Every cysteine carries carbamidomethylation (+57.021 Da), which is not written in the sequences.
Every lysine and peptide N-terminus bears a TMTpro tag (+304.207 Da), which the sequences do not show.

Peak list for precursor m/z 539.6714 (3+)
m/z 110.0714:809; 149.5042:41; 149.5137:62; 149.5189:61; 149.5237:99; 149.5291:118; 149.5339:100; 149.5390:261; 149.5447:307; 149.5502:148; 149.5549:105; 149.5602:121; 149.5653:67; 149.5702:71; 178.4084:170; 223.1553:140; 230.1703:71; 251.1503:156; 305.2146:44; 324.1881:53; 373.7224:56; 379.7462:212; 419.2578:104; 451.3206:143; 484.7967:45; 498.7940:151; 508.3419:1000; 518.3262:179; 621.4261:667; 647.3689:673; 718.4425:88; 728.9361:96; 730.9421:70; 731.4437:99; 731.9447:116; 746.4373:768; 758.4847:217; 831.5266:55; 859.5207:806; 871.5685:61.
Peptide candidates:
- NVEVLHLGK, probability 99%
Theoretical neutral mass: 1615.9907 Da; Organism: Homo sapiens; Neutral mass: 1615.992 Da; Order not fixed by the main ion series: none
Peak identities: 110.0714 -> imm H | 223.1553 -> internal LH-CO | 251.1503 -> internal LH | 305.2146 -> whole tag | 379.7462 -> y4^2 | 419.2578 -> b1 | 451.3206 -> y1 | 498.7940 -> b6^2 | 508.3419 -> y2 | 518.3262 -> b2 | 621.4261 -> y3 | 647.3689 -> b3 | 718.4425 -> a4 | 746.4373 -> b4 | 758.4847 -> y4 | 831.5266 -> a5 | 859.5207 -> b5 | 871.5685 -> y5

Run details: Taxon: Homo sapiens. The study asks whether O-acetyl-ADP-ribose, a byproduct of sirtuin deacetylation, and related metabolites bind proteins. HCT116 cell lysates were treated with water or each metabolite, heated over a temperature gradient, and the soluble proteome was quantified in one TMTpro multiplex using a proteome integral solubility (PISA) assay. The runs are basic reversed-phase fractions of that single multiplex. Sample details: strain: HCT116; material: cell lysate; extract: soluble fraction after 48-58 °C heat gradient; multiplexed treatments: water control, O-acetyl-ADP-ribose, ADP-ribose, nicotinamide, NAD, AMP (1 mM each). Digested with trypsin. Fragmentation was carried out by HCD, with Orbitrap Fusion Lumos as the instrument.